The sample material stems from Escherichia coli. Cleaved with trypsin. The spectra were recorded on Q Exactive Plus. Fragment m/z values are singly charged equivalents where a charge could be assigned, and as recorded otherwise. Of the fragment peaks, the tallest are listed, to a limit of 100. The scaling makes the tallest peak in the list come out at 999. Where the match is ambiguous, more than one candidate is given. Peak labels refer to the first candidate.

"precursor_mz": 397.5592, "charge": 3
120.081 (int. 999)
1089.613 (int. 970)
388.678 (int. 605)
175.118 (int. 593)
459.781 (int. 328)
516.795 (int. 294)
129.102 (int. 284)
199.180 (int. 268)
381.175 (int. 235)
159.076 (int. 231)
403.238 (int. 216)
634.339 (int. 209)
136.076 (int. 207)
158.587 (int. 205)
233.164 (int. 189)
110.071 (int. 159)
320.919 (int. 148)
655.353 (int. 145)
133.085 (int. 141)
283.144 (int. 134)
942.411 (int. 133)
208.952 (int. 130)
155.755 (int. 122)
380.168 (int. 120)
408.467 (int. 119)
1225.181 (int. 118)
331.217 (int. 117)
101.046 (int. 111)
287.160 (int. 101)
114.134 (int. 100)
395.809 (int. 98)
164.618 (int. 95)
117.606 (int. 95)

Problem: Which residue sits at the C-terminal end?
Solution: Arginine, symbol R.

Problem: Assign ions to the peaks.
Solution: 120.08 imm F, 1089.61 y9+, 175.12 y1+, 459.78 y7++, 516.80 y8++, 159.08 b2+, 403.24 y6++, 331.22 y2+

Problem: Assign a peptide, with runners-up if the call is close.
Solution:
#1 TGNIFVLDRR (prob. 0.99)

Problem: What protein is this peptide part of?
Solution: Quinoprotein glucose dehydrogenase (gcd, P15877), residues 494 to 503.

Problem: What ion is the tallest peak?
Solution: The ion observed at m/z 120.081 is imm F. It represents the immonium ion of phenylalanine.

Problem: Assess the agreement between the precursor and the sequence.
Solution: theoretical_mz=397.5595; error=-0.8 ppm.